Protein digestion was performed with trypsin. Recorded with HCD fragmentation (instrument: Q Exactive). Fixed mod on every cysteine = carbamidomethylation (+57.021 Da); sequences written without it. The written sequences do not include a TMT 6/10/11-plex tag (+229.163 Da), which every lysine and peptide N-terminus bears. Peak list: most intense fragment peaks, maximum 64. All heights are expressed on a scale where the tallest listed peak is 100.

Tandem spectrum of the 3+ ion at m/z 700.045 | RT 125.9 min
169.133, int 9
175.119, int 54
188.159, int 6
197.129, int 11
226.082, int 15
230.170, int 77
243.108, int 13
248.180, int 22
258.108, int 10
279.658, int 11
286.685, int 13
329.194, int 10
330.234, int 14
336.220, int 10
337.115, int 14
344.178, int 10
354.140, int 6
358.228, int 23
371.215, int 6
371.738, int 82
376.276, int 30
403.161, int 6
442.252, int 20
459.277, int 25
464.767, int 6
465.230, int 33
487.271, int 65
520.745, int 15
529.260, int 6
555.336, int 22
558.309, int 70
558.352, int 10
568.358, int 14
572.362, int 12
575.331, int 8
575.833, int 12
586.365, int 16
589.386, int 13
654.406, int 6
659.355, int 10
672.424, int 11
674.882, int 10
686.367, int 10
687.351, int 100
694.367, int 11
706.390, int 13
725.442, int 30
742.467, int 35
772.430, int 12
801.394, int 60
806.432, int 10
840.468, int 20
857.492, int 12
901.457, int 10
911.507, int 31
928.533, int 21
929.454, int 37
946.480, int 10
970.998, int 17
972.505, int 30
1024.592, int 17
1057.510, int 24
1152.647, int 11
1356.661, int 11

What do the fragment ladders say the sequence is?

From precursor m/z 700.045 and charge 3+, the neutral mass comes to 2097.113 Da.

The y ions, taken from the C-terminus, build up from water plus a proton (19.018):
y1 175.119: +156.101 = R
y(n) 459.277: +284.158 = a gap, perhaps Q + R
y(n) 572.362: +113.085 = L/I
y(n) 742.467: +170.105 = a gap, perhaps A + V, or G + L/I
y(n) 857.492: +115.025 = D
y(n) 928.533: +71.041 = A
Gap between the last y ion and the whole peptide (MH+): 1169.59 = an unread stretch

b ladder as read from the N-terminus, with a proton (1.007) as the base:
b1 358.228: +357.221 = Q with the terminal +229.16
b2 487.271: +129.043 = E
b3 558.309: +71.038 = A
b4 687.351: +129.042 = E
b5 801.394: +114.043 = N
b6 929.454: +128.060 = Q
b7 1057.510: +128.056 = Q
b(n) 1356.661: +299.151 = a gap, perhaps L/I + W

b 1057.510 plus y 928.533 differs from the neutral mass plus two protons by 113.08 = L/I

So far the sequence reads QEAENQQLAD{170.105}L{284.158}R, with masses in place of the unread parts. L = Leu or Ile.

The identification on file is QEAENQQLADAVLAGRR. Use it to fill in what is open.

AV accounts for the 170.105 gap (calc. 170.106).
AGR accounts for the 284.158 gap (calc. 284.160).
Peptide mass: 2097.113 Da (calculated).

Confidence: 99%
Marked peaks: y1 = 175.119 | y4 = 459.277 | y5 = 572.362 | y5++ = 286.685 | y6++ = 336.220 | y7 = 742.467 | y7++ = 371.738 | y8 = 857.492 | y9 = 928.533 | y9++ = 464.767 | y13++ = 706.390 | y15++ = 806.432 | b1 = 358.228 | b2 = 487.271 | b3 = 558.309 | b4 = 687.351 | b5 = 801.394 | b6 = 929.454 | b7 = 1057.510 | b10 = 1356.661 | y3-NH3 = 371.215 | y4-NH3 = 442.252 | y5-NH3 = 555.336 | y6-NH3 = 654.406 | y7-NH3 = 725.442 | y8-NH3 = 840.468 | y9-NH3 = 911.507 | y10-NH3 = 1024.592 | y11-NH3 = 1152.647 | a1 = 330.234 | a4 = 659.355 | a6 = 901.457 | precursor-NH3+++ = 694.367 | int. NQ = 243.108 | int. ADA = 258.108 | whole tag = 230.170